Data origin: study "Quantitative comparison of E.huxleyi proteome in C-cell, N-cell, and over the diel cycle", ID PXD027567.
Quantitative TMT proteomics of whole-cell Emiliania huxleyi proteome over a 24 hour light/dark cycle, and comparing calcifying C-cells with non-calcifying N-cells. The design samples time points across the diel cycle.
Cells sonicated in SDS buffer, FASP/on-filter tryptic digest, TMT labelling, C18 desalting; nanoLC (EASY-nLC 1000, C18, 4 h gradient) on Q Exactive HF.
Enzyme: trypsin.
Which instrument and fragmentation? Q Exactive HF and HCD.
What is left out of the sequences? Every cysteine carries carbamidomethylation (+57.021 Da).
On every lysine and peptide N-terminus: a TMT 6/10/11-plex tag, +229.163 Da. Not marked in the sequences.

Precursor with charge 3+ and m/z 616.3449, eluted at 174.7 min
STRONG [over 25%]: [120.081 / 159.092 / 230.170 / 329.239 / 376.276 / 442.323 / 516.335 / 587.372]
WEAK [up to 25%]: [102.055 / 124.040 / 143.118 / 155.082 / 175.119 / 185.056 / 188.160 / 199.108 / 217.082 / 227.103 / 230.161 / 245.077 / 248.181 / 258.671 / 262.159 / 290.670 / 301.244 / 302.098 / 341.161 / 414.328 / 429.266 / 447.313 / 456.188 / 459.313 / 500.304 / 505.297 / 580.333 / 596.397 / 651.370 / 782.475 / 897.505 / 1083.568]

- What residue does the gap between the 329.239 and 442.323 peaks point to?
  That is a gap of 113.084, so it matches leucine or isoleucine (L/I) (residue mass 113.084).

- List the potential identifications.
  - VIPGWDEGIAGM(ox)K (prob. 0.99)

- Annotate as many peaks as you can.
  imm E at 102.055, int(PG) at 155.082, imm W at 159.092, int(DE-CO) at 217.082, y2-CH4SO++ at 230.161, intact tag at 230.170, int(DE) at 245.077, y3-CH4SO++ at 258.671, y2++ at 262.159, y3++ at 290.670, a1+ at 301.244, int(DEG) at 302.098, b1+ at 329.239, int(PGW) at 341.161, y1+ at 376.276, a2+ at 414.328, b2+ at 442.323, int(PGWD) at 456.188, y2-CH4SO+ at 459.313, y2-H2O+ at 505.297, y3-CH4SO+ at 516.335, y3+ at 580.333, y4-CH4SO+ at 587.372, b4+ at 596.397, y4+ at 651.370, b5+ at 782.475, b6+ at 897.505, b8+ at 1083.568